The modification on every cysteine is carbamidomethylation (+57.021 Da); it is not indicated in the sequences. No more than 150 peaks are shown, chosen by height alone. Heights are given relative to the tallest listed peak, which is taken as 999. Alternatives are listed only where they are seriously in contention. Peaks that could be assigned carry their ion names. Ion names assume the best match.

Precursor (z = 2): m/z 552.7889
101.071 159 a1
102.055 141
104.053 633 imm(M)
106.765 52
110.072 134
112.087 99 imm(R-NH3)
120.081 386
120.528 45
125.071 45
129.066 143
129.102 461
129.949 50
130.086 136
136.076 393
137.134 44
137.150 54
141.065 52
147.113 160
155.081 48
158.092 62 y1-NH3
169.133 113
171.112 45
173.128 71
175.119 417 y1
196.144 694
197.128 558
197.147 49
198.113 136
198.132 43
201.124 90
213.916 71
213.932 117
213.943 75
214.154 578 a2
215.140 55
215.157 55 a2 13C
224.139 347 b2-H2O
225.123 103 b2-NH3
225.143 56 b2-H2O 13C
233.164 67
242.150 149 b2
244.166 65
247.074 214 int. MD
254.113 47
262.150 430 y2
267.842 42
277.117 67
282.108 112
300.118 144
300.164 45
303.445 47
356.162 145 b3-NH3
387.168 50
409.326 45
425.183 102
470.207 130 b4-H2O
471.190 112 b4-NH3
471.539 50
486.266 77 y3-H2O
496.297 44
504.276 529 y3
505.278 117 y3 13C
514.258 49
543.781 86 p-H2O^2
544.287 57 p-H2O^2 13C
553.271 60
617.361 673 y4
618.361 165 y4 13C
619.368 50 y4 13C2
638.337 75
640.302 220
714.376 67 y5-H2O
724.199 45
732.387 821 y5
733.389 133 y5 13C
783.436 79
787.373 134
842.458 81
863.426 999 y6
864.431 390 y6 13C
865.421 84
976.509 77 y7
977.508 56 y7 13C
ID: QLMDIK(+114.03)SR - 0.90
Elemental formula: C46H81N13O16S; Mass error: -1.1 ppm; Intensity explained: 56%; Bonds covered: 7 of 7; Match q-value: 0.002; From protein: Keratin, type I cytoskeletal 19 (Krt19, P19001); Protein positions: 368-375; Species: Mus musculus; Stretches of unproven order: none

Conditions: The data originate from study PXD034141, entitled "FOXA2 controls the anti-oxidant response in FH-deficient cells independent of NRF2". Species: Mus musculus. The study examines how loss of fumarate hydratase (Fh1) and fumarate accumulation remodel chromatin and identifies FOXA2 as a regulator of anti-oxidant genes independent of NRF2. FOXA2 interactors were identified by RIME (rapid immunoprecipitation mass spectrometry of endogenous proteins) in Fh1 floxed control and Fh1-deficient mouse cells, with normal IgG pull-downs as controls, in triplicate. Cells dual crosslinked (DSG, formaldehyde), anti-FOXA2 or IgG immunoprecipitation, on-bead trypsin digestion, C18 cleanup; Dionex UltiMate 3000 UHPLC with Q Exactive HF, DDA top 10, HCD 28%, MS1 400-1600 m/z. Experimental condition: strain: Fh1-/- clone 1 cell line; material: cells; genotype: Fh1 knockout; time: 48 hours culture; extract: RIME immunoprecipitation, on-bead tryptic digest. Digestion: trypsin. The fragmentation method was HCD, and the measurements were made on Q Exactive HF.